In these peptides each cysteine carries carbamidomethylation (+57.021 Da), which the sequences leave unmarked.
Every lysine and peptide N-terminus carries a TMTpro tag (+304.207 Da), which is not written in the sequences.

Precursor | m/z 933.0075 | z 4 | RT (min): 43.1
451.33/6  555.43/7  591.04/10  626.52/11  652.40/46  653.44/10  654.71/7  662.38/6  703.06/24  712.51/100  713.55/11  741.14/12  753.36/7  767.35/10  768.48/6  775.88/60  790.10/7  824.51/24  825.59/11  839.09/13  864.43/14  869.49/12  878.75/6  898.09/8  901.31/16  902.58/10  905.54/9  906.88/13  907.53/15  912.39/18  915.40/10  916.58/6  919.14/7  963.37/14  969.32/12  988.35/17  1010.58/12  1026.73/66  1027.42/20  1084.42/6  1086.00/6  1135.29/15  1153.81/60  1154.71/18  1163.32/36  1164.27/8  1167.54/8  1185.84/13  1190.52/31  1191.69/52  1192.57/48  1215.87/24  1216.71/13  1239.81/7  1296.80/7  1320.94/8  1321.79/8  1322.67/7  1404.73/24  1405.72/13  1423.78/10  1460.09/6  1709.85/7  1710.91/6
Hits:
1. GGKEEAAGDGPVSEKPPAESVGN(deam)GGSK, 98%
Modified residues: deamidation on N23 | Formula: C135[13C]28H266N34[15N]8O55 | Theoretical neutral mass: 3728.0011 Da | Matched intensity: 53% | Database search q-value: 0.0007 | Protein's organism: Homo sapiens | Observed mass: 3728.001 Da | Stretches of unproven order: G1-E5, G8-D9, P11-V12, S13-E14, P16-A18, S20-V21, G24-S26
Fragment annotation: {"451.33": "y1", "555.43": "b5^2", "591.04": "b6^2", "626.52": "b7^2", "652.40": "y4", "653.44": "y4 iso1", "703.06": "y12^2", "712.51": "b9^2", "741.14": "b10^2", "767.35": "y5", "768.48": "y5 iso1", "775.88": "b15^3", "824.51": "y6", "825.59": "y6 iso1", "839.09": "b12^2", "864.43": "b18^3", "905.54": "y7-18", "907.53": "b19^3", "919.14": "y13^2", "969.32": "b21^3", "988.35": "b22^3", "1010.58": "y8", "1027.42": "y15^2", "1153.81": "y18^2", "1163.32": "b15^2", "1239.81": "y20^2", "1404.73": "y12", "1423.78": "b9"}

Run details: The sample was sourced from Homo sapiens. The protein sample was treated with trypsin for digestion. Note that the data were acquired on Orbitrap Eclipse with CID fragmentation. Fragments were measured at unit resolution, so match them within 0.5 m/z.